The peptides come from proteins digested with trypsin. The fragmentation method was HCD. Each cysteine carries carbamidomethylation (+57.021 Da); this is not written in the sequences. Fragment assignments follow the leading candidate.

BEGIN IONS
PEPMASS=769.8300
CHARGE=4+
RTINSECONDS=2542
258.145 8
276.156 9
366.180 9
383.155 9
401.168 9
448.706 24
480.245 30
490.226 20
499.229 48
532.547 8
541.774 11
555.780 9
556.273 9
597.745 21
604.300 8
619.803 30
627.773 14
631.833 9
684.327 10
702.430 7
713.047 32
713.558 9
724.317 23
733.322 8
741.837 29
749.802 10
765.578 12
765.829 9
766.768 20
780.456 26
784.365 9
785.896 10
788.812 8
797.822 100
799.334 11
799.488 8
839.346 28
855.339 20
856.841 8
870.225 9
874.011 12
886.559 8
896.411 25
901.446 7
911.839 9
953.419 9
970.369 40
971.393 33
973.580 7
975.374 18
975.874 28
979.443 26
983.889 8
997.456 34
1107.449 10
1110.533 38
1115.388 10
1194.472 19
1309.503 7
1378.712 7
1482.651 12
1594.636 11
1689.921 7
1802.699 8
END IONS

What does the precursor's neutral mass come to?
Computed: 3075.291 Da. Method: (m/z − 1.00728) × 4.

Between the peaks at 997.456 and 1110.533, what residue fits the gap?
That is a gap of 113.077, so it matches leucine or isoleucine (L/I) (residue mass 113.084).

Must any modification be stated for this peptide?
No, none.

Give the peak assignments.
y2	276.16
y4	480.25
y6	724.32
y7	839.35
y8	970.37
y9	1107.45
y10	1194.47
y10++	597.75
y11	1309.50
y14	1594.64
y14++	797.82
y15++	855.34
y17++	983.89
b3	366.18
b7	896.41
b7++	448.71
b8	997.46
b8++	499.23
b9	1110.53
b9++	555.78
b10++	619.80
b11++	684.33
b12	1482.65
b12++	741.84
y2-H2O	258.15
y14-H2O++	788.81
y17-NH3++	975.37
b8-H2O	979.44
b8-H2O++	490.23
b12-NH3++	733.32
parent-NH3++++	765.58
int. DPST	401.17
parent-NH3++++ iso1	765.83
y17-NH3++ iso1	975.87

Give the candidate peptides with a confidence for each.
LDHQRMDTIQEDPSTDSHMDEDGFEK 99%

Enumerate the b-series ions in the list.
b3, b7, b8, b9, b10, b11 and b12.

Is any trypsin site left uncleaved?
Yes; the enzyme missed 1, after R5.

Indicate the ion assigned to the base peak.
m/z 797.822 = y14++; the last 14 residues (PSTDSHMDEDGFEK), charge 2+.